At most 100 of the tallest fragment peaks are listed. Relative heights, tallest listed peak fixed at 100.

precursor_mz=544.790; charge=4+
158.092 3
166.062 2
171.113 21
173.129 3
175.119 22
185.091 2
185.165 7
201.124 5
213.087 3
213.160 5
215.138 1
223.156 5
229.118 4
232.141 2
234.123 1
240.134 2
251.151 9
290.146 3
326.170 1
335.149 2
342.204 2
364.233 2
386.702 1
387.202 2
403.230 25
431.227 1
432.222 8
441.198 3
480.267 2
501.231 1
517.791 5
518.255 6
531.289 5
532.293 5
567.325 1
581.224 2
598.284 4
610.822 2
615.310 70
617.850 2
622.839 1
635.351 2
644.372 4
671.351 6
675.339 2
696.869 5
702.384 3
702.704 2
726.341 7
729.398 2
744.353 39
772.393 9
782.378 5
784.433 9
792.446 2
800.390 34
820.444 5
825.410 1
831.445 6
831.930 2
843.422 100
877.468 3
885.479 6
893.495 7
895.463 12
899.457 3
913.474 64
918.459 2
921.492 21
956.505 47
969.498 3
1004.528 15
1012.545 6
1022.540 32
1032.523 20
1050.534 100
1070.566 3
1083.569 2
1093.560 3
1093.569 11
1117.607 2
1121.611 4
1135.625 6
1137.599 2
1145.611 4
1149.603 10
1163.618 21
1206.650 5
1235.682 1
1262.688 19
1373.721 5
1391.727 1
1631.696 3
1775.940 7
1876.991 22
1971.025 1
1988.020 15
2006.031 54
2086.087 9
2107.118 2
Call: AVETINRGEIHIVEPDLDR
How sure: very strong, 99%
Close rivals: none
Modifications: none | Formula: C93H154N28O32 | Monoisotopic mass: 2175.1284 Da | Matched intensity: 49% | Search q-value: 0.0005
Marked peaks: y1-NH3 (158.092) | b2 (171.113) | y1 (175.119) | internal-PD-CO (185.091) | internal-IV-CO (185.165) | internal-VE-CO (201.124) | internal-PD (213.087) | internal-IV (213.160) | internal-TI (215.138) | internal-IH-CO (223.156) | internal-VE (229.118) | internal-IH (251.151) | y2 (290.146) | internal-VEP (326.170) | internal-IVE (342.204) | internal-IHI (364.233) | y3 (403.230) | internal-VEPD (441.198) | y4-NH3 (501.231) | y4 (518.255) | y5-NH3 (598.284) | b11(2+) (610.822) | y5 (615.310) | y6-H2O (726.341) | y6 (744.353) | b7 (784.433) | y7-H2O (825.410) | y14(2+) (831.930) | y7 (843.422) | y8 (956.505) | y9 (1093.560) | y10 (1206.650) | y15 (1775.940) | y16 (1876.991) | y17-H2O (1988.020) | y17 (2006.031)

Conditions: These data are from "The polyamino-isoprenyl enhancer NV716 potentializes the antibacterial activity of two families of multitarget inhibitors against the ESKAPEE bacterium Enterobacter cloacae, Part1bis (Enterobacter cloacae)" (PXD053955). The sample derives from Enterobacter cloacae. Conditions of this sample: strain: ATCC 23355; material: cell lysate; extract: streptavidin enrichment of click-labelled proteins. Digestion of the proteins employed trypsin. Tandem mass spectra were obtained on Q Exactive Plus. These are deconvoluted peaks, so an ion of higher charge, the precursor included, can appear at its 1+ m/z.